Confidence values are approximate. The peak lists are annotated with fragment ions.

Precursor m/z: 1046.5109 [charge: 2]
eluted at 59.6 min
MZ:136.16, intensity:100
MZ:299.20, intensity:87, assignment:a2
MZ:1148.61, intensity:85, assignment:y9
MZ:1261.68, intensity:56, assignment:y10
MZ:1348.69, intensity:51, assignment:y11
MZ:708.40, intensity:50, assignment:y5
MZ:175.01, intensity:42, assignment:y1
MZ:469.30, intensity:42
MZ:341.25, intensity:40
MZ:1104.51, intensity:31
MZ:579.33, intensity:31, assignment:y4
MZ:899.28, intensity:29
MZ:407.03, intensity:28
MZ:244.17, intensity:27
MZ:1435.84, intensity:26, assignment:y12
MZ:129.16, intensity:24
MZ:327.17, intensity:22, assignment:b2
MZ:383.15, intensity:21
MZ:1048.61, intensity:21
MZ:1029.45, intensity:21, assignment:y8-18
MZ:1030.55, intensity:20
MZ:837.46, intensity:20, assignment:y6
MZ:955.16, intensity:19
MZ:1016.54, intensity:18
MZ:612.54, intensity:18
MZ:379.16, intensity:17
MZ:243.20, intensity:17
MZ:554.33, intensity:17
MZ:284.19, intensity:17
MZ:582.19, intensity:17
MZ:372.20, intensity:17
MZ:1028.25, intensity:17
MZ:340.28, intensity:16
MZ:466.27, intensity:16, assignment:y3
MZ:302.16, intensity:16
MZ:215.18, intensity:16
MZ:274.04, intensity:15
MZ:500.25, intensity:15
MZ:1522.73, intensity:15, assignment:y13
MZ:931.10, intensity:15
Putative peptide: YYGGESSSITPLEELYKR
ID confidence: 0.99
Molecular formula: C94H142N22O32
Precursor mass error: -4.2 ppm
Explained intensity: 45%
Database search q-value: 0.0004
Source protein: Rab GDP dissociation inhibitor alpha (GDI1, P31150)
Protein positions: 38-55
Peptide ends: one end was not made by the enzyme

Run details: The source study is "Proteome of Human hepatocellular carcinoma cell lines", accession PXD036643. Sample organism: Homo sapiens. The sample: run type: fraction series; strain: HCCLM3; material: cultured cells; health: hepatocellular carcinoma; medium: DMEM with 10% fetal bovine serum; extract: whole-cell lysate tryptic peptides, high-pH reversed-phase fractionated; fraction: 4. The proteins had been digested by trypsin. MS/MS on Q Exactive HF, fragmentation by HCD. Fragment m/z values are accurate only to about 0.5.